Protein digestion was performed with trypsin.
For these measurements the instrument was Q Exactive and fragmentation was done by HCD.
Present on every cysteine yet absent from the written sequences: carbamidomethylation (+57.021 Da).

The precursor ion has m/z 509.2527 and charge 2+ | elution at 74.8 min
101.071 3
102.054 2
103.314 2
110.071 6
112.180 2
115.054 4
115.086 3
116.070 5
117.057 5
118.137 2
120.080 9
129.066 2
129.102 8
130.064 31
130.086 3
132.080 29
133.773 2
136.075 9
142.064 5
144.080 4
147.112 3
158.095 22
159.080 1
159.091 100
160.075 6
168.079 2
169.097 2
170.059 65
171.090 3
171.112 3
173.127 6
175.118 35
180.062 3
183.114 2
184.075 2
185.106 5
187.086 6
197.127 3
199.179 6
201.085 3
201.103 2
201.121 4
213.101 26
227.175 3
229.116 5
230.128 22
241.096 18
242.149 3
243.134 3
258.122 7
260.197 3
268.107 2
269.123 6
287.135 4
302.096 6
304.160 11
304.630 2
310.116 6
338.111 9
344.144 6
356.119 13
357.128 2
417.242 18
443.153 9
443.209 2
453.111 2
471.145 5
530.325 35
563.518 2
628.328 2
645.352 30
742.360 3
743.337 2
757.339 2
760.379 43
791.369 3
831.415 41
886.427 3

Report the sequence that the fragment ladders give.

The uncharged mass of the precursor at m/z 509.2527 (2+) is 1016.491 Da.

Series: y; read from: C-terminus; start: water plus a proton (19.018):
y1 175.118: +156.100 = R
y2 304.160: +129.042 = E
y3 417.242: +113.082 = L/I
y4 530.325: +113.083 = L/I
y5 645.352: +115.027 = D
y6 760.379: +115.027 = D
y7 831.415: +71.036 = A
Intact peptide (MH+) less the final y ion: 186.08 = W

The assignment is WADDLIER, and calculation gives its mass as 1016.493 Da. The masses do not tell L from I, so that choice is not read from the ladders.

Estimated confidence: very high, 99%
What each peak is: 159.091 imm. W; 760.379 y6+; 831.415 y7+; 530.325 y4+; 175.118 y1+; 645.352 y5+; 230.128 a2+; 417.242 y3+; 304.160 y2+; 258.122 b2+; 199.179 internal LI-CO; 344.144 internal DDL; 302.096 internal ADD; 229.116 internal DL; 287.135 y2-NH3+; 201.121 internal DL-CO; 243.134 internal IE; 227.175 internal LI; 628.328 y5-NH3+; 102.054 imm. E